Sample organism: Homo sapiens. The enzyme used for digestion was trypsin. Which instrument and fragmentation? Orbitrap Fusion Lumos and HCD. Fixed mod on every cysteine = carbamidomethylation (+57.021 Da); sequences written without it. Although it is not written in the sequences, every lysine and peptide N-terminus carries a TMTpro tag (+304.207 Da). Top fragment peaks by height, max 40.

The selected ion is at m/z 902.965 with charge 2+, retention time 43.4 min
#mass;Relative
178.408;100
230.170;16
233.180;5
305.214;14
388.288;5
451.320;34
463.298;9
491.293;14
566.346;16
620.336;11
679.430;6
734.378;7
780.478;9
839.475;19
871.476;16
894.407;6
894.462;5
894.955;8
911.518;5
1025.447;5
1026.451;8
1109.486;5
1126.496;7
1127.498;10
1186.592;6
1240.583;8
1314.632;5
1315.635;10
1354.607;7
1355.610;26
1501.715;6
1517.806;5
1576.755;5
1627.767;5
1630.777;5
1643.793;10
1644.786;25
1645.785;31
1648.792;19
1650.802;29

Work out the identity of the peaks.
451.320 -> y1, 566.346 -> y2, 679.430 -> y3, 780.478 -> y4, 911.518 -> y5, 1314.632 -> y8, 491.293 -> b1, 620.336 -> b2, 734.378 -> b3, 894.407 -> b4, 1025.447 -> b5, 1126.496 -> b6, 1354.607 -> b8, 463.298 -> a1, 305.214 -> tag ion, 1127.498 -> b6 13C

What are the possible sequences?
#1 WENCMTIDK	99%